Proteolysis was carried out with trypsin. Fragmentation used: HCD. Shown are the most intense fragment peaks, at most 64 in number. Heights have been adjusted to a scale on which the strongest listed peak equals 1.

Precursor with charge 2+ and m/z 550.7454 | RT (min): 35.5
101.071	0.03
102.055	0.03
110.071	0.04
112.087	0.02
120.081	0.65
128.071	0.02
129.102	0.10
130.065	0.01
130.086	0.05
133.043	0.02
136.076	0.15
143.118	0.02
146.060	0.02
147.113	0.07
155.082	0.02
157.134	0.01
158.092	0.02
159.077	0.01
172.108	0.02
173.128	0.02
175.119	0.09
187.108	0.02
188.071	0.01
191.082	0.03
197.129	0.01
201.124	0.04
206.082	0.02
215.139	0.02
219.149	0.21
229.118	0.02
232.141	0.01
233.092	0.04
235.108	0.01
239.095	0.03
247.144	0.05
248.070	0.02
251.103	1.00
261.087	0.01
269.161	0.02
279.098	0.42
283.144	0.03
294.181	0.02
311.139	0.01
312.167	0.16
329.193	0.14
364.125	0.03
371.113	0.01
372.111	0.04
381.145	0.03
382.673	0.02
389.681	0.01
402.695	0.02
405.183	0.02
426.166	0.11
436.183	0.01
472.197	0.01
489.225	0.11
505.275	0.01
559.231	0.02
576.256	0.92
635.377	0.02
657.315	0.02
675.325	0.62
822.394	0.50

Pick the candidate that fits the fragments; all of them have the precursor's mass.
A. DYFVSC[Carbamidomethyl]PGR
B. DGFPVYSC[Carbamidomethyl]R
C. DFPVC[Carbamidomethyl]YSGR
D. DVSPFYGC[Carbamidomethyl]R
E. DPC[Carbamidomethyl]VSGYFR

A. Tally of matched b and y ions: 9 for A, 1 for B, 2 for C, 1 for D and 1 for E.

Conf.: high
Explained peaks: [(112.087, "Imm-R-NH3"), (120.081, "Imm-F"), (133.043, "Imm-C(cam)"), (136.076, "Imm-Y"), (155.082, "PG internal"), (158.092, "y1-NH3"), (175.119, "y1"), (187.108, "VS internal"), (219.149, "FV-CO internal"), (232.141, "y2"), (247.144, "FV internal"), (248.070, "SC[Carbamidomethyl] internal"), (251.103, "a2"), (261.087, "b2-H2O"), (279.098, "b2"), (283.144, "YF-CO internal"), (311.139, "YF internal"), (312.167, "y3-NH3"), (329.193, "y3"), (402.695, "y7-H2O^2"), (426.166, "b3"), (472.197, "y4-NH3"), (489.225, "y4"), (559.231, "y5-NH3"), (576.256, "y5"), (657.315, "y6-H2O"), (675.325, "y6"), (822.394, "y7")]